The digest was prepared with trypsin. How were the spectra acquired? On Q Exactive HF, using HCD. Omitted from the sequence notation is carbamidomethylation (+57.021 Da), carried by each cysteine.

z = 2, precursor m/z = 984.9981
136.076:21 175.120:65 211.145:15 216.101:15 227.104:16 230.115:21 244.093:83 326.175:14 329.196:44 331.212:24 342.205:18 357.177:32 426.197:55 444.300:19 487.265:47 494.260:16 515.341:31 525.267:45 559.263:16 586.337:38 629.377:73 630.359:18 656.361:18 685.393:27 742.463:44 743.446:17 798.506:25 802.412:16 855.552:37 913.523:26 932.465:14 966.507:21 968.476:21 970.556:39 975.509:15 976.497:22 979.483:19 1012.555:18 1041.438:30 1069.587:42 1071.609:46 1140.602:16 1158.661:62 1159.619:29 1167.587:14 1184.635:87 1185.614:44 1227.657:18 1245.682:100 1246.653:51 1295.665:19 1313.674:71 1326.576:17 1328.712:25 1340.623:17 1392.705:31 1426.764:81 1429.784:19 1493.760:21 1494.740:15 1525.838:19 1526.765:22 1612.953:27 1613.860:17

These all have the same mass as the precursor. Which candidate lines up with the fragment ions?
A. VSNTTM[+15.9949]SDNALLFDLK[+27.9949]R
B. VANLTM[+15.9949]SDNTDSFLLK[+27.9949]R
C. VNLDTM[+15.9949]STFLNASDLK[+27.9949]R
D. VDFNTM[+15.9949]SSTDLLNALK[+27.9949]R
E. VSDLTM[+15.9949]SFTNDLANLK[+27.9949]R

D. Matches among the b and y ions: 3 for A, 3 for B, 3 for C, 13 for D and 6 for E.

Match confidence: probable, 90%
Assignments:
175.120,y1
331.212,y2
342.205,int. DLL
444.300,y3
515.341,y4
559.263,b5-18
629.377,y5
742.463,y6
855.552,y7
970.556,y8
976.497,precursor-17^2
1071.609,y9
1158.661,y10
1227.657,y11-18
1245.682,y11
1340.623,b12
1392.705,y12
1493.760,y13